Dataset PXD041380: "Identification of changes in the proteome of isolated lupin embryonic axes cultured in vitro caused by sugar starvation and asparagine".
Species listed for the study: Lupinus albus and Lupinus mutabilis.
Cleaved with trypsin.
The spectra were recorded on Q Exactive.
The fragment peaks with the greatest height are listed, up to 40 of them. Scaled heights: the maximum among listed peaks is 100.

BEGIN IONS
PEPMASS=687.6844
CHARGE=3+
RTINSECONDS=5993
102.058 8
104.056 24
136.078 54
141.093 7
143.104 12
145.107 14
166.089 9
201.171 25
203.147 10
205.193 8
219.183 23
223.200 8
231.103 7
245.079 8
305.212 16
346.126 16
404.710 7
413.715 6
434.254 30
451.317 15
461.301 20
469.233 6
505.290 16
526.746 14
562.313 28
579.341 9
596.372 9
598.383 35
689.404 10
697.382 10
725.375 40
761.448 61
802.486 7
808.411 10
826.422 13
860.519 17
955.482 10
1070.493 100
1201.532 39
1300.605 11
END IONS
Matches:
#1 [+304.2054]-EAGYTEDMVYK[+304.2054]F | confident
Modified residues: an iTRAQ 8-plex tag on the N-terminus and an iTRAQ 8-plex tag on K11 | Error: -3.5 ppm | Share of listed intensity explained: 67% | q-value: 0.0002 | Order not fixed by the main ion series: E6-D7
Marked peaks: 1070.493 (b7); 761.448 (y3); 136.078 (immonium Y); 725.375 (b4); 1201.532 (b8); 598.383 (y2); 434.254 (b1); 562.313 (b3); 860.519 (y4); 346.126 (TED internal); 305.212 (cleaved tag); 505.290 (b2); 826.422 (b5); 1300.605 (b9); 808.411 (b5-H2O); 697.382 (a4); 166.089 (y1); 596.372 (YK[+304.2054] internal)